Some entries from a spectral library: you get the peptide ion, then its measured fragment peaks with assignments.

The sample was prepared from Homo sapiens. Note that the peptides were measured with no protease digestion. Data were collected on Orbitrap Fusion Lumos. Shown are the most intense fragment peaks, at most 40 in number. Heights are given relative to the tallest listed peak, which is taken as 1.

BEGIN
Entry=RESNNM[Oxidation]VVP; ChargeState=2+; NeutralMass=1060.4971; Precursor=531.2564
# Mass;rel_int;assignment
116.071;0.17;y1
129.103;0.02;
215.140;0.04;y2
601.271;0.21;b5
656.313;0.03;
684.309;0.02;b6-CH4SO
731.280;0.06;b6-NH3
738.355;0.02;
748.307;1.00;b6
755.382;0.04;
783.377;0.04;b7-CH4SO
802.355;0.06;
819.381;0.18;a7
830.349;0.03;b7-NH3
847.375;0.55;b7
854.451;0.05;
882.446;0.10;b8-CH4SO
918.449;0.13;a8
946.443;0.43;b8
END
Match probability: 99%